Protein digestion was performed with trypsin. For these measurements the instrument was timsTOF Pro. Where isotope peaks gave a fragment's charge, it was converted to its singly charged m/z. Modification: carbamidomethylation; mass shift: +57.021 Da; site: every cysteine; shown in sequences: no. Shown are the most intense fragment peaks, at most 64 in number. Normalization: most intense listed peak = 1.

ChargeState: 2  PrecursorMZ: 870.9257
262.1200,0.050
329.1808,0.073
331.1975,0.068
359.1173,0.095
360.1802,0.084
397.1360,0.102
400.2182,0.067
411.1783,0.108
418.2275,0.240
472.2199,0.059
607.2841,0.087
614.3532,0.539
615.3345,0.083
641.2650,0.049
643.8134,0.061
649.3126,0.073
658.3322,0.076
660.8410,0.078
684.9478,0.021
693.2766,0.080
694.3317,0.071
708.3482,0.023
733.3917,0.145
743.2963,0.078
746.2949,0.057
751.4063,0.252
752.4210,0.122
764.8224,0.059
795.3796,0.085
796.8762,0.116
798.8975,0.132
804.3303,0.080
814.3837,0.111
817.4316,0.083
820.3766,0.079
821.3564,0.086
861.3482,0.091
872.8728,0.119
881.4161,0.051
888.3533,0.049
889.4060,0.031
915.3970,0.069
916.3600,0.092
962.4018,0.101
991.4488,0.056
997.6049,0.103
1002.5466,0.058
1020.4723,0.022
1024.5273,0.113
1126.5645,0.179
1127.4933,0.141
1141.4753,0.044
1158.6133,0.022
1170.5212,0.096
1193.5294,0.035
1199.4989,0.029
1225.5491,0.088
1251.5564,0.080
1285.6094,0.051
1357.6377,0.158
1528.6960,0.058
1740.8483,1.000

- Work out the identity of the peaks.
  331.1975  y(3)
418.2275  y(4)
614.3532  y(6)
751.4063  y(7)
1024.5273  y(9)
1285.6094  y(11)
1528.6960  y(14)
814.3837  y(15)^2
1127.4933  b(10)
400.2182  y(4)-18
733.3917  y(7)-18
1740.8483  p
411.1783  int(CLH)

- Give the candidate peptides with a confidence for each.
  {"LVGDACTCLHPVSPSK": "99%"}

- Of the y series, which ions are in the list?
  y3, y4, y6, y7, y9, y11, y14 and y15.

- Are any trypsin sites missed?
  Zero.

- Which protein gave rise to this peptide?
  Superkiller complex protein 3 (Skic3, F8VPK0), residues 719 to 734.